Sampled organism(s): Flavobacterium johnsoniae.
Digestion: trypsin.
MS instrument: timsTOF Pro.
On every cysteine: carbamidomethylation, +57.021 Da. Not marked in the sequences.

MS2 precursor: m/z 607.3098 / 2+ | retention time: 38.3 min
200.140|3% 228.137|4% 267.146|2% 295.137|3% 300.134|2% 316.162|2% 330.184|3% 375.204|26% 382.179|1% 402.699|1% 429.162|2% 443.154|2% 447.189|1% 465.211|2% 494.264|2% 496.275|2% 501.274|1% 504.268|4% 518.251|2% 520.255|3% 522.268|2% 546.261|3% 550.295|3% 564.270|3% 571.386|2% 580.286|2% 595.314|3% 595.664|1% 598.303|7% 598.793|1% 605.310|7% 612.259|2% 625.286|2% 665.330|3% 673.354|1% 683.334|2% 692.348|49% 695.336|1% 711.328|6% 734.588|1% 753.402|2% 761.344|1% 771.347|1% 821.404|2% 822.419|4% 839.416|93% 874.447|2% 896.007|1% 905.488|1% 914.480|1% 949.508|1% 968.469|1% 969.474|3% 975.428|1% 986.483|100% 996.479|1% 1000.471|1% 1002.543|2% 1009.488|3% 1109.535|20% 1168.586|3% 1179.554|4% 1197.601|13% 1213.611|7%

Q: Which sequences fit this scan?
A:
1. NLFFSTEVEK | very high

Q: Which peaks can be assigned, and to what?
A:
986.483	y(8)
839.416	y(7)
692.348	y(6)
375.204	b(3)
605.310	y(5)
598.303	precursor-H2O++
1213.611	precursor
228.137	b(2)
504.268	y(4)
200.140	a(2)
550.295	y(9)++
969.474	y(8)-NH3
522.268	b(4)
821.404	y(7)-H2O
968.469	y(8)-H2O
382.179	internal FFS
598.793	precursor-NH3++

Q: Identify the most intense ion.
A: Peak m/z 986.483 -> y(8): the last 8 residues (FFSTEVEK), charge 1+.

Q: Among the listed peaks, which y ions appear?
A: y4, y5, y6, y7, y8 and y9.